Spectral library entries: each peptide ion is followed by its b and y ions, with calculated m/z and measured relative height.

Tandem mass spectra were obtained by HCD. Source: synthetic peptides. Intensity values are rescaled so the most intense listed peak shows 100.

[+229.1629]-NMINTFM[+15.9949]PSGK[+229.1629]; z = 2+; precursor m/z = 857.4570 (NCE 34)
(344.213 45) [b1]
(376.276 16) [y1]
(433.297 21) [y2]
(475.254 57) [b2]
(520.329 7) [y3]
(588.338 41) [b3]
(617.382 100) [y4]
(702.381 28) [b4]
(764.417 7) [y5]
(803.428 29) [b5]
(911.486 3) [y6]
(950.497 24) [b6]
(1012.534 4) [y7]
(1097.532 8) [b7]
(1126.576 7) [y8]

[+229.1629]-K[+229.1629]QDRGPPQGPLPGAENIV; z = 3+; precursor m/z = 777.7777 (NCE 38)
(118.086 3) [y1]
(231.170 10) [y2]
(294.218 2) [b1++]
(358.247 1) [b2++]
(415.760 11) [b3++]
(493.811 4) [b4++]
(522.322 3) [b5++]
(570.848 6) [b6++]
(587.428 7) [b1]
(619.375 5) [b7++]
(683.404 20) [b8++]
(699.367 5) [y7]
(711.915 46) [b9++]
(715.487 1) [b2]
(760.441 36) [b10++]
(816.983 100) [b11++]
(830.514 16) [b3]
(865.509 2) [b12++]
(894.020 25) [b13++]
(929.539 21) [b14++]
(986.615 3) [b4]
(994.060 25) [b15++]
(1043.636 4) [b5]
(1051.081 43) [b16++]
(1365.800 2) [b8]
(1422.822 1) [b9]
(1632.959 1) [b11]

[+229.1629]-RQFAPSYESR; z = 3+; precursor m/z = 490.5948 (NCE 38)
(175.119 35) [y1]
(193.639 14) [b1++]
(257.669 19) [b2++]
(262.151 100) [y2]
(331.203 26) [b3++]
(366.721 27) [b4++]
(369.674 27) [y6++]
(386.271 13) [b1]
(391.194 10) [y3]
(405.193 1) [y7++]
(415.248 12) [b5++]
(458.764 41) [b6++]
(514.330 3) [b2]
(540.295 29) [b7++]
(554.257 21) [y4]
(604.817 59) [b8++]
(641.289 46) [y5]
(648.333 12) [b9++]
(661.398 8) [b3]
(732.435 10) [b4]
(738.342 83) [y6]
(809.379 11) [y7]
(916.520 7) [b6]
(956.447 7) [y8]
(1079.583 2) [b7]
(1084.506 3) [y9]

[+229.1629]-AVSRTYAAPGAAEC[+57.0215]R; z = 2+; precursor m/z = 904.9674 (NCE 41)
(175.119 52) [y1]
(301.207 66) [b1]
(335.150 100) [y2]
(400.276 37) [b2]
(464.192 4) [y3]
(487.308 11) [b3]
(489.782 7) [b7++]
(525.301 9) [b8++]
(535.229 6) [y4]
(573.827 3) [b9++]
(602.338 18) [b10++]
(606.266 3) [y5]
(637.856 20) [b11++]
(643.409 9) [b4]
(661.817 3) [y12++]
(663.288 3) [y6]
(673.375 10) [b12++]
(705.333 3) [y13++]
(737.896 12) [b13++]
(744.457 3) [b5]
(760.341 30) [y7]
(817.912 7) [b14++]
(831.378 12) [y8]
(902.415 11) [y9]
(907.520 3) [b6]
(978.557 9) [b7]
(1049.594 12) [b8]
(1065.478 11) [y10]
(1166.526 13) [y11]
(1203.668 2) [b10]
(1274.705 2) [b11]
(1474.785 5) [b13]

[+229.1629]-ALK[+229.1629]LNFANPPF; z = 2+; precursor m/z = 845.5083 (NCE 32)
(166.086 6) [y1]
(263.139 28) [y2]
(301.207 3) [b1]
(360.192 100) [y3]
(414.291 3) [b2]
(474.235 4) [y4]
(499.842 7) [b5++]
(573.376 15) [b6++]
(608.895 21) [b7++]
(665.916 97) [b8++]
(714.442 18) [b9++]
(762.969 1) [b10++]
(771.549 5) [b3]
(884.633 4) [b4]
(998.676 3) [b5]
(1145.745 5) [b6]
(1216.782 9) [b7]
(1330.825 38) [b8]

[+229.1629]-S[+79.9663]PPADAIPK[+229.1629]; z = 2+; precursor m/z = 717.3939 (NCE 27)
(376.276 2) [y1]
(397.169 100) [b1]
(473.328 38) [y2]
(519.313 14) [y8++]
(586.413 2) [y3]
(657.450 19) [y4]
(662.311 1) [b4]
(772.477 2) [y5]
(777.338 14) [b5]
(848.375 1) [b6]
(961.459 11) [b7]
(1037.619 46) [y8]

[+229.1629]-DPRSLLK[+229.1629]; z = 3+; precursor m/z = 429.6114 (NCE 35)
(299.679 1) [b3++]
(345.197 84) [b1]
(376.276 9) [y1]
(423.292 2) [y5++]
(471.819 100) [y6++]
(489.360 7) [y2]
(602.444 3) [y3]
(689.476 10) [y4]

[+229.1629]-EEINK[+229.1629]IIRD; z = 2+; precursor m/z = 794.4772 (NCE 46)
(290.146 15) [y2]
(359.213 57) [b1]
(403.230 7) [y3]
(488.255 100) [b2]
(516.314 10) [y4]
(536.824 25) [b5++]
(593.366 12) [b6++]
(601.339 30) [b3]
(715.382 45) [b4]
(873.572 7) [y5]
(987.615 9) [y6]
(1072.640 12) [b5]
(1100.699 19) [y7]
(1229.741 15) [y8]
(1298.808 14) [b7]

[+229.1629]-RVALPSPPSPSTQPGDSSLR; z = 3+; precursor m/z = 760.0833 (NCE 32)
(175.119 9) [y1]
(288.203 2) [y2]
(335.234 9) [b4++]
(366.188 7) [y7++]
(383.760 8) [b5++]
(427.276 19) [b6++]
(462.267 25) [y4]
(475.803 16) [b7++]
(524.329 12) [b8++]
(556.377 4) [b3]
(567.845 37) [b9++]
(572.783 21) [y11++]
(634.315 4) [y6]
(659.888 10) [b11++]
(664.826 3) [y13++]
(669.461 18) [b4]
(710.411 8) [b12++]
(713.352 100) [y14++]
(731.368 57) [y7]
(774.441 27) [b13++]
(853.546 44) [b6]
(859.427 8) [y8]
(908.991 11) [b16++]
(960.474 7) [y9]
(1047.506 7) [y10]
(1134.683 11) [b9]
(1144.559 25) [y11]
(1231.591 8) [y12]
(1328.644 18) [y13]

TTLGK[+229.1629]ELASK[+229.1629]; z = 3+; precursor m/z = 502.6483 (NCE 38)
(203.103 20) [b2]
(376.276 47) [y1]
(463.308 59) [y2]
(534.345 100) [y3]
(567.368 13) [y6++]
(595.879 71) [y7++]
(647.429 22) [y4]
(652.421 41) [y8++]
(702.945 2) [y9++]
(730.466 3) [b5]
(776.472 12) [y5]
(859.509 4) [b6]

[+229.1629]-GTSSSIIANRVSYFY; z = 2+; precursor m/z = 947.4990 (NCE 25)
(287.192 7) [b1]
(329.150 14) [y2]
(388.239 12) [b2]
(475.271 12) [b3]
(562.303 11) [b4]
(608.846 22) [b10++]
(649.335 11) [b5]
(658.380 17) [b11++]
(701.896 17) [b12++]
(762.419 25) [b6]
(783.428 47) [b13++]
(834.414 4) [y6]
(856.962 100) [b14++]
(875.504 28) [b7]
(1019.495 14) [y8]
(1060.584 4) [b9]
(1132.579 10) [y9]
(1245.663 4) [y10]
(1419.727 4) [y12]
(1607.806 3) [y14]

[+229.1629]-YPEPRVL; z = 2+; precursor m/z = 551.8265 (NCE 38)
(132.102 2) [y1]
(231.170 5) [y2]
(387.271 1) [y3]
(393.234 43) [b1]
(436.745 20) [b5++]
(484.324 100) [y4]
(486.279 2) [b6++]
(490.286 4) [b2]
(619.329 80) [b3]
(710.420 31) [y6]